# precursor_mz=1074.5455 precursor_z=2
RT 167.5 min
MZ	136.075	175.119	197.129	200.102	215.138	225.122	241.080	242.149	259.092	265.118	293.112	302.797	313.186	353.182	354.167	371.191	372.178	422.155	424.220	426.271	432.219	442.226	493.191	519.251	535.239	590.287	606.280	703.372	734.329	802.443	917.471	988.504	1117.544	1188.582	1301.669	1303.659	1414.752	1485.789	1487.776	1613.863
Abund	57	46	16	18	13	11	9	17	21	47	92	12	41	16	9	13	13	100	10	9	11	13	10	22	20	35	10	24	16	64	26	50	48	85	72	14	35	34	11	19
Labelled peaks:
* 136.075 = imm. Y
* 175.119 = y1
* 200.102 = int. QA
* 241.080 = int. EE-H2O
* 242.149 = int. IQ
* 259.092 = int. EE
* 265.118 = a2
* 293.112 = b2
* 313.186 = int. IQA
* 353.182 = int. EIQ-H2O
* 354.167 = int. EEI-H2O
* 371.191 = int. EIQ
* 372.178 = int. EEI
* 422.155 = b3
* 426.271 = int. IQAL
* 432.219 = y3
* 442.226 = int. EIQA
* 519.251 = y4
* 535.239 = b4
* 590.287 = y5
* 703.372 = y6
* 734.329 = b6
* 802.443 = y7
* 917.471 = y8
* 988.504 = y9
* 1117.544 = y10
* 1188.582 = y11
* 1301.669 = y12
* 1414.752 = y13
* 1485.789 = y14
Best hit: YEEIQALLAEADVIASQER
Confidence: 99%
Error: +0.8 ppm; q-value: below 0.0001; Source protein: Peptide chain release factor 1 (prfA, B4EVR7); Precursor neutral mass: 2147.076 Da

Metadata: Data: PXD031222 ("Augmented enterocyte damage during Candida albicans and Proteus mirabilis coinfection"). Organisms in this study: Candida albicans and Proteus mirabilis HI4320. Experimental condition: strain: HI4320; medium: KBM cell culture medium; treatment: none (unconditioned medium); time: 5 h. Cleaved with trypsin. Instrument of acquisition: Q Exactive HF.